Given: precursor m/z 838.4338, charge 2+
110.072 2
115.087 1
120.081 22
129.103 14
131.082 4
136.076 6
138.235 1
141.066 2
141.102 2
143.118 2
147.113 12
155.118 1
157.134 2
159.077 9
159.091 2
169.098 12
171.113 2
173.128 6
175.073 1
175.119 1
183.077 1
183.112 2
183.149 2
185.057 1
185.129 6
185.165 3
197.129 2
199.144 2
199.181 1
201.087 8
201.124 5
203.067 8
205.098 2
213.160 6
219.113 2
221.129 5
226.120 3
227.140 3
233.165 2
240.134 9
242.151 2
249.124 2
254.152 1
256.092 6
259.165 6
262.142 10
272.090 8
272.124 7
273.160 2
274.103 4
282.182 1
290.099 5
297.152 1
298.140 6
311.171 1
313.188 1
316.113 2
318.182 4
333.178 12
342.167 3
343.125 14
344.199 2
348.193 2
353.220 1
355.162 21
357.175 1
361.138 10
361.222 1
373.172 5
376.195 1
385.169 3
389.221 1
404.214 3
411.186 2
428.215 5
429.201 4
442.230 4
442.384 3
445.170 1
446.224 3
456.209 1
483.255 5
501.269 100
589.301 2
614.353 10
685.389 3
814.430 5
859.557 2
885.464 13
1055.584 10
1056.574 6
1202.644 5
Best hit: ASDSLFGLAEALPAADK
Assignment confidence: 99%
Modifications: none | Calculated monoisotopic mass: 1674.8465 Da | Error: +3.9 ppm | Intensity explained: 77% | From protein: Uncharacterized protein (FUT82_14265, A0A0B7GWS4) | Protein positions: 123-139 | Order not shown by the fragments: A1-S2, G7-L8
Ion assignments: 147.113 [y1], 262.142 [y2], 333.178 [y3], 404.214 [y4], 501.269 [y5], 614.353 [y6], 685.389 [y7], 814.430 [y8], 885.464 [y9], 1055.584 [y11], 1202.644 [y12], 159.077 [b2], 274.103 [b3], 361.138 [b4], 129.103 [y1-H2O], 483.255 [y5-H2O], 141.066 [b2-H2O], 256.092 [b3-H2O], 343.125 [b4-H2O], 456.209 [b5-H2O], 131.082 [a2], 141.102 [internal PA-CO], 143.118 [internal GL-CO], 157.134 [internal LA-CO], 169.098 [internal PA], 171.113 [internal GL], 173.128 [internal SL-CO], 175.073 [internal SD-CO], 183.077 [internal AE-H2O], 183.112 [internal SL-H2O], 185.057 [internal SD-H2O], 185.129 [internal LA], 201.087 [internal AE], 201.124 [internal SL], 203.067 [internal SD], 205.098 [internal FG], 240.134 [internal PAA], 242.151 [internal GLA], 272.090 [internal SDS-H2O], 272.124 [internal AEA], 282.182 [internal ALP], 290.099 [internal SDS], 318.182 [internal LFG], 348.193 [internal SLF], 353.220 [internal ALPA], 355.162 [internal PAAD], 389.221 [internal FGLA], 120.081 [F immonium]

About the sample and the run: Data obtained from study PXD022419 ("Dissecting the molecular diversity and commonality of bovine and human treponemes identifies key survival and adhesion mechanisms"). The sample: material: cell pellet. The proteins underwent trypsin digestion. Spectra from Q Exactive.